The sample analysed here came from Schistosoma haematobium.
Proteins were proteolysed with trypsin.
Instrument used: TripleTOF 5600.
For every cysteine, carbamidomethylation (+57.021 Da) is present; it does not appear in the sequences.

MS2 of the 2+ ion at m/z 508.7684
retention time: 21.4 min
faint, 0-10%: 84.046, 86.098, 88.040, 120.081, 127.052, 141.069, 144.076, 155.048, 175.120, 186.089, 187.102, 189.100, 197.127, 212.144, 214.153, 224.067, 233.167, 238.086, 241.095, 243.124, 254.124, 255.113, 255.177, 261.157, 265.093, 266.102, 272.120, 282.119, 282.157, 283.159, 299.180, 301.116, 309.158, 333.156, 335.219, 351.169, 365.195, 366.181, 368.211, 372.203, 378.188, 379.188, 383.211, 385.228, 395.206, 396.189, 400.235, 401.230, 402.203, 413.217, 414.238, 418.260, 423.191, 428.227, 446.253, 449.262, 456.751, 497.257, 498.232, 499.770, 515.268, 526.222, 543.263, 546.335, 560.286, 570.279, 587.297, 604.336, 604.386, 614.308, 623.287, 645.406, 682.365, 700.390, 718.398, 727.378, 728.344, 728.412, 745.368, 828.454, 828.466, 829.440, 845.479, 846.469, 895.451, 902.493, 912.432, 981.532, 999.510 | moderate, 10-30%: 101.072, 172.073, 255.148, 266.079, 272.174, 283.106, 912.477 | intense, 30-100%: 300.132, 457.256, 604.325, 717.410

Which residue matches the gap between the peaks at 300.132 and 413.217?
Between the peaks lies a gap of 113.085, matching leucine or isoleucine (L/I), for which the residue mass is 113.084.

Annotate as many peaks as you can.
y1 = 175.120 | y2 = 272.174 | y3 = 400.235 | y4 = 457.256 | y5 = 604.325 | y6 = 717.410 | y8 = 902.493 | b2 = 172.073 | b3 = 300.132 | b4 = 413.217 | b5 = 560.286 | b7 = 745.368 | y2-NH3 = 255.148 | y3-NH3 = 383.211 | y5-NH3 = 587.297 | y6-NH3 = 700.390 | b2-NH3 = 155.048 | b3-H2O = 282.119 | b3-NH3 = 283.106 | b4-H2O = 395.206 | b4-NH3 = 396.189 | b5-NH3 = 543.263 | b7-NH3 = 728.344 | a2 = 144.076 | parent-H2O²⁺ = 499.770 | internal GQ = 186.089 | internal FGQ = 333.156 | Imm-Q-NH3 = 84.046 | Imm-L/I = 86.098 | Imm-Q = 101.072 | Imm-F = 120.081

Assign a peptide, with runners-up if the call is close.
1. NGQLFGQPR: confident

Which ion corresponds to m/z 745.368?
Identity of m/z 745.368: b7 - the first 7 residues (NGQLFGQ), charge 1+.

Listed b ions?
b2, b3, b4, b5 and b7.

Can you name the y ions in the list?
y1, y2, y3, y4, y5, y6 and y8.